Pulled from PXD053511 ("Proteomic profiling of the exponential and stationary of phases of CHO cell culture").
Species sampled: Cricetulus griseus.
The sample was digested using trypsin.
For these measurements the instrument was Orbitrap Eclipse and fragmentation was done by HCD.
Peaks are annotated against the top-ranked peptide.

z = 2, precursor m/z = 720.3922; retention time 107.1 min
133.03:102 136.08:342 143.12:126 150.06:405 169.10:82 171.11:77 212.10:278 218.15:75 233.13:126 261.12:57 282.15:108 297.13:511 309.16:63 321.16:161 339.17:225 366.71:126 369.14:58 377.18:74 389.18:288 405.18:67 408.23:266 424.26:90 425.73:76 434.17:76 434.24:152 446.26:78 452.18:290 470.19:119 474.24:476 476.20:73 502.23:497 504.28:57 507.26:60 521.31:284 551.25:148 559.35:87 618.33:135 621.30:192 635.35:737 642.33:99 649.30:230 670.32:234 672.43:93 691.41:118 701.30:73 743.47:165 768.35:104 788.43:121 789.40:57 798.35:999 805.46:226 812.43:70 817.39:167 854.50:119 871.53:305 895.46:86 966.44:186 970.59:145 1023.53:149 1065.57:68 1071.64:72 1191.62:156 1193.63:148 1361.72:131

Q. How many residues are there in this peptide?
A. The peptide has 14 residues.

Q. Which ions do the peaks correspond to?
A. 218.15 [y2] | 446.26 [y4] | 559.35 [y5] | 672.43 [y6] | 743.47 [y7] | 871.53 [y8] | 970.59 [y9] | 1071.64 [y10] | 369.14 [b4] | 470.19 [b5] | 768.35 [b8] | 854.50 [y8-NH3] | 452.18 [b5-H2O] | 551.25 [b6-H2O] | 212.10 [a3]

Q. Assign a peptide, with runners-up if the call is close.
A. (pyro)-QGAETVQALLEVAK, probability 0.99

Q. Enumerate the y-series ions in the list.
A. y2, y4, y5, y6, y7, y8, y9 and y10.

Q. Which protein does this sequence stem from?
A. nucleoside diphosphate phosphatase (Entpd5, A0A9J7G2G6), residues 124 to 137 (shared; other genes: 1).

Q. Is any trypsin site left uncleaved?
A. There are none.

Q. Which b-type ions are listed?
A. b4, b5 and b8.